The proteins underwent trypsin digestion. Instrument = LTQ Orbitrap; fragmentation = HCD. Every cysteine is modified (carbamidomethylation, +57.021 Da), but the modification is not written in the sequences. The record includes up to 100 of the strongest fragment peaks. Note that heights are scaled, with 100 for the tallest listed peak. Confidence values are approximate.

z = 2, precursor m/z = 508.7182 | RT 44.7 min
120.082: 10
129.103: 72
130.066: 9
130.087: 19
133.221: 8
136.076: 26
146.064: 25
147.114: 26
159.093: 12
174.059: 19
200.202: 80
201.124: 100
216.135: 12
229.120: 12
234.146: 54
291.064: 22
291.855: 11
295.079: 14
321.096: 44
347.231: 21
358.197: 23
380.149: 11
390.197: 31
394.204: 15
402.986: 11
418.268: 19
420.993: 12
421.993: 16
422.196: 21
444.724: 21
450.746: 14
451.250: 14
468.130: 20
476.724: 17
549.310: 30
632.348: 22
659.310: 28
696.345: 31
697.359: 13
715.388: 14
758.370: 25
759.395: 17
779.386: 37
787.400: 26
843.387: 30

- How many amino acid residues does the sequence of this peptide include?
  Peptide length = 8 residues.

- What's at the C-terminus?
  Lysine, symbol K.

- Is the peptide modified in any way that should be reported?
  Yes, it is modified: acetylation on the N-terminus, oxidation on M2 and oxidation on M3.

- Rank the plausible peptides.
  [Acetyl]-MM[Oxidation]M[Oxidation]MALSK
Probability correct: 0.98

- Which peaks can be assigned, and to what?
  {"201.124": "y4-NH3^2", "129.103": "y1-H2O", "234.146": "y2", "321.096": "b2", "779.386": "y7-CH4SO", "696.345": "y6", "390.197": "y7-CH4SO^2", "549.310": "y5", "843.387": "y7", "147.114": "y1", "146.064": "a1", "632.348": "y6-CH4SO", "422.196": "y7^2", "347.231": "y3", "468.130": "b3", "418.268": "y4", "130.087": "y1-NH3", "174.059": "b1", "476.724": "parent-CH4SO^2", "295.079": "internal M[Oxidation]M[Oxidation]", "216.135": "y2-H2O"}

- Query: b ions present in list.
  b1, b2 and b3.

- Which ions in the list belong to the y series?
  y1, y2, y3, y4, y5, y6 and y7.